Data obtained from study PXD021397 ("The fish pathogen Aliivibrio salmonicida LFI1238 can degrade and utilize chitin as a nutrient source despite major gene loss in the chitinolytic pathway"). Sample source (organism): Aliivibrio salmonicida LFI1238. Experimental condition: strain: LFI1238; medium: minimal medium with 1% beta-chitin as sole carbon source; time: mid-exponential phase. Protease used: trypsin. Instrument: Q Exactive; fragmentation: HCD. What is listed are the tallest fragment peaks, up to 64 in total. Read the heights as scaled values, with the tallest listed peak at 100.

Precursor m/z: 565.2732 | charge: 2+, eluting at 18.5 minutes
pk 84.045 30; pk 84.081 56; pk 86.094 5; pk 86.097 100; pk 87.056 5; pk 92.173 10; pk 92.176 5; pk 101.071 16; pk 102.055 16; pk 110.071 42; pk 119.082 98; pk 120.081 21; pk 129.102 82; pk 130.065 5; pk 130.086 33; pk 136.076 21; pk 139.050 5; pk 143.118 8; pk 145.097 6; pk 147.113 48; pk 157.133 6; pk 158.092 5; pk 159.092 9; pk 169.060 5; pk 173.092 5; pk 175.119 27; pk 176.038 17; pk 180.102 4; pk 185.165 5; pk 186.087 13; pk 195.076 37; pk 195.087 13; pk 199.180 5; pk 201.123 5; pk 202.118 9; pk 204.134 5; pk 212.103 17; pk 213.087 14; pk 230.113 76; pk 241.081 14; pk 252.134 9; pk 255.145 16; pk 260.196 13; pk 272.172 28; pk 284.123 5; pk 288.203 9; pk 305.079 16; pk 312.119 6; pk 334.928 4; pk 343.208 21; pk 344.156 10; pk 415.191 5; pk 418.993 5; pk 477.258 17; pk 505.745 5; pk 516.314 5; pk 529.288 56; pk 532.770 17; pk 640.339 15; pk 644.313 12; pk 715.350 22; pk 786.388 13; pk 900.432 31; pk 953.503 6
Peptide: TQNAADWAPR
Posterior probability: 0.99
PTMs: none
Formula: C48H72N16O16
Calculated monoisotopic mass: 1128.5312 Da
Error: +0.6 ppm
Share of listed intensity explained: 34%
Bonds covered: 8 of 9
Neutral mass: 1128.532 Da
Fragment assignments:
pk 84.045 30 "Imm-Q-NH3"; pk 84.081 56 "n/a"; pk 86.094 5 "n/a"; pk 86.097 100 "n/a"; pk 87.056 5 "Imm-N"; pk 92.173 10 "n/a"; pk 92.176 5 "n/a"; pk 101.071 16 "Imm-Q"; pk 102.055 16 "n/a"; pk 110.071 42 "n/a"; pk 119.082 98 "n/a"; pk 120.081 21 "n/a"; pk 129.102 82 "n/a"; pk 130.065 5 "n/a"; pk 130.086 33 "n/a"; pk 136.076 21 "n/a"; pk 139.050 5 "n/a"; pk 143.118 8 "n/a"; pk 145.097 6 "n/a"; pk 147.113 48 "n/a"; pk 157.133 6 "n/a"; pk 158.092 5 "y1-NH3"; pk 159.092 9 "Imm-W"; pk 169.060 5 "n/a"; pk 173.092 5 "n/a"; pk 175.119 27 "y1"; pk 176.038 17 "n/a"; pk 180.102 4 "n/a"; pk 185.165 5 "n/a"; pk 186.087 13 "n/a"; pk 195.076 37 "n/a"; pk 195.087 13 "n/a"; pk 199.180 5 "n/a"; pk 201.123 5 "n/a"; pk 202.118 9 "a2"; pk 204.134 5 "n/a"; pk 212.103 17 "b2-H2O"; pk 213.087 14 "b2-NH3"; pk 230.113 76 "b2"; pk 241.081 14 "n/a"; pk 252.134 9 "n/a"; pk 255.145 16 "y2-NH3"; pk 260.196 13 "n/a"; pk 272.172 28 "y2"; pk 284.123 5 "n/a"; pk 288.203 9 "n/a"; pk 305.079 16 "n/a"; pk 312.119 6 "n/a"; pk 334.928 4 "n/a"; pk 343.208 21 "y3"; pk 344.156 10 "b3"; pk 415.191 5 "b4"; pk 418.993 5 "n/a"; pk 477.258 17 "n/a"; pk 505.745 5 "y9-H2O++"; pk 516.314 5 "n/a"; pk 529.288 56 "y4"; pk 532.770 17 "n/a"; pk 640.339 15 "n/a"; pk 644.313 12 "y5"; pk 715.350 22 "y6"; pk 786.388 13 "y7"; pk 900.432 31 "y8"; pk 953.503 6 "n/a"